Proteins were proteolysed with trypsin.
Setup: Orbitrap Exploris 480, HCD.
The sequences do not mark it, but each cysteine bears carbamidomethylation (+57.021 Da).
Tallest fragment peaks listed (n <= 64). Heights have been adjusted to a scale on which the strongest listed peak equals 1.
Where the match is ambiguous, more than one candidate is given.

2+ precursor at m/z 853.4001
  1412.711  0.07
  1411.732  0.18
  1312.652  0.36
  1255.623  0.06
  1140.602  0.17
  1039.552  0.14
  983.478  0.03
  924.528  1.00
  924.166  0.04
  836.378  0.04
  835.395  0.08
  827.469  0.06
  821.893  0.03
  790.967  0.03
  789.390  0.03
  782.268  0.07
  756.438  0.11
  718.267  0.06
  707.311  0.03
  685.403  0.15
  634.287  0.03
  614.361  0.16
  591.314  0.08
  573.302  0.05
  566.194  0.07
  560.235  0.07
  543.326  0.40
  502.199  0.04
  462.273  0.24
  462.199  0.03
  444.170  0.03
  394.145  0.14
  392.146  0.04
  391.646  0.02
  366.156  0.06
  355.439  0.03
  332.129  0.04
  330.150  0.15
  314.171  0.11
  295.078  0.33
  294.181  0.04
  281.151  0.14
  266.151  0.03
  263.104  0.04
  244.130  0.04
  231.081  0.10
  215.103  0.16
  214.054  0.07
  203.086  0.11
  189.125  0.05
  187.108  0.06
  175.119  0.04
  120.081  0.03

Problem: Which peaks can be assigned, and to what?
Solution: 175.12 y1; 543.33 y5; 614.36 y6; 685.40 y7; 756.44 y8; 827.47 y9; 924.53 y10; 1039.55 y11; 1140.60 y12; 1255.62 y13; 1312.65 y14; 1411.73 y15; 295.08 b2; 394.15 b3; 566.19 b5; 782.27 b7; 231.08 b2-CH4SO; 330.15 b3-CH4SO; 502.20 b5-CH4SO; 718.27 b7-CH4SO; 366.16 a3

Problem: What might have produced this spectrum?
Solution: M(ox)M(ox)VGDTDPAAAAPGTIR [0.99]